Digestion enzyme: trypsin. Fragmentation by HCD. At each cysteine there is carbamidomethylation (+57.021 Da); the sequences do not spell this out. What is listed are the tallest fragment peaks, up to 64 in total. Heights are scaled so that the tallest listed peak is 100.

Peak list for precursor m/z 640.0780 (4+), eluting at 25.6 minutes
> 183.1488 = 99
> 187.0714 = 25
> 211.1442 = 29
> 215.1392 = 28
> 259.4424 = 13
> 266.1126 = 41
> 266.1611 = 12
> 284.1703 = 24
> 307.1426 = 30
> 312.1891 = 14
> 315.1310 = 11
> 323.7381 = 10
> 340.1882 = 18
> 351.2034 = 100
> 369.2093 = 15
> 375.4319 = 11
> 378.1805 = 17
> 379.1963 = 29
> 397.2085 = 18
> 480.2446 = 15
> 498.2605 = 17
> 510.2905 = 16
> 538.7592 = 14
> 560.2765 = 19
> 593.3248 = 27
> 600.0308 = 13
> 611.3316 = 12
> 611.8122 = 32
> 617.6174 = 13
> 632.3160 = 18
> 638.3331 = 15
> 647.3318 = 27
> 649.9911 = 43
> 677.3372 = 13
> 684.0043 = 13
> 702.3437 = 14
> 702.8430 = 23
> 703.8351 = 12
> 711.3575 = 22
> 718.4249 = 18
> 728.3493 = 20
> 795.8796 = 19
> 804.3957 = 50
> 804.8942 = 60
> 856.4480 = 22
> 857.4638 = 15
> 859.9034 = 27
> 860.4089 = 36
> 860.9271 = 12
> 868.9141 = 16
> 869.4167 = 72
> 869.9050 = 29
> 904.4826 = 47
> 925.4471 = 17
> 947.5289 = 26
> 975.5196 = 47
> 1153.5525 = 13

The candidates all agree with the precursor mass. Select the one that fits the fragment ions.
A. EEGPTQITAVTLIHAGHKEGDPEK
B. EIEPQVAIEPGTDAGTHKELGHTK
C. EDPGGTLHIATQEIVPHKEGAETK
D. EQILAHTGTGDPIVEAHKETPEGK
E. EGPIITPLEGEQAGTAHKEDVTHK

Answer: E (EGPIITPLEGEQAGTAHKEDVTHK). b and y ions matched: 1 for A, 2 for B, 1 for C, 2 for D and 13 for E.

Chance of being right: 99%
Annotated peaks: {"y15²⁺ iso1": 804.8942, "y15²⁺": 804.3957, "y8-H2O": 975.5196, "b3-H2O": 266.1126, "y16-NH3²⁺": 860.4089, "y11²⁺": 611.8122, "b4-H2O": 379.1963, "y16-H2O²⁺": 859.9034, "y12²⁺": 647.3318, "b6-H2O": 593.3248, "b2": 187.0714, "y2": 284.1703, "y13-NH3²⁺": 702.8430, "y13²⁺": 711.3575, "y7": 856.4480, "y6": 728.3493, "y15-NH3²⁺": 795.8796, "b4": 397.2085, "PLE internal": 340.1882, "y17²⁺": 925.4471, "y16²⁺": 868.9141, "b5": 510.2905, "a4": 369.2093, "y12-H2O²⁺": 638.3331, "y13-H2O²⁺": 702.3437, "ITP internal": 312.1891, "y2-H2O": 266.1611, "b6": 611.3316, "GEQ internal": 315.1310}